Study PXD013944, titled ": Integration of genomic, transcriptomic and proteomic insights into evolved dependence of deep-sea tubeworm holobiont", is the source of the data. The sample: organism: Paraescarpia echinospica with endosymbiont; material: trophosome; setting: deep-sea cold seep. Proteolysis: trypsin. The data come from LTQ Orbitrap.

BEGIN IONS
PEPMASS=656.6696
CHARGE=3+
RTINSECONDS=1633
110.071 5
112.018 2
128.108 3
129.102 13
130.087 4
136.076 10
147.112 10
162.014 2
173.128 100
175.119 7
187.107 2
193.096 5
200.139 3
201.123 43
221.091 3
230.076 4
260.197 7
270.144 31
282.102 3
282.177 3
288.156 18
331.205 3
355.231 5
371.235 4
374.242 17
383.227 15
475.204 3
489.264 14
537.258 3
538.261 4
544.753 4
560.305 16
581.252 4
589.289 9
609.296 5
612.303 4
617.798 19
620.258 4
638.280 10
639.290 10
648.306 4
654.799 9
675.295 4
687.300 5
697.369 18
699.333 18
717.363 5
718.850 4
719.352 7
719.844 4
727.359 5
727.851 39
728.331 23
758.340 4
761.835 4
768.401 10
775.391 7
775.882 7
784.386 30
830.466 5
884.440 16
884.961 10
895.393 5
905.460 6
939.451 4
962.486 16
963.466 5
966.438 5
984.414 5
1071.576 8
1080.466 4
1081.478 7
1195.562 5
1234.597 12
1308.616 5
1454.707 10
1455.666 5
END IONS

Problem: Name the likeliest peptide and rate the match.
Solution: TVSIIGYGSQGHAHAN(+0.98)NLK (prob. 95%); else TVSIIGYGSQGHAHANN(+0.98)LK (prob. 5%)
Same sequence; the site is what is uncertain.

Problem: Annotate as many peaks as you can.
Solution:
- 110.071: imm. H
- 129.102: y1-H2O
- 130.087: y1-NH3
- 136.076: imm. Y
- 147.112: y1
- 173.128: a2
- 187.107: int(VS)
- 193.096: int(GY-CO)
- 201.123: b2
- 221.091: int(GY)
- 230.076: int(N(+0.98)N)
- 260.197: y2
- 270.144: b3-H2O
- 288.156: b3
- 374.242: y3
- 383.227: b4-H2O
- 489.264: y4
- 537.258: y10-NH3++
- 560.305: y5
- 589.289: y11++
- 609.296: y12-NH3++
- 617.798: y12++
- 697.369: y6
- 699.333: y13++
- 727.851: y14++
- 768.401: y7
- 775.391: y15-H2O++
- 775.882: y15-NH3++
- 784.386: y15++
- 884.440: y17++
- 905.460: y8
- 962.486: y9
- 1234.597: y12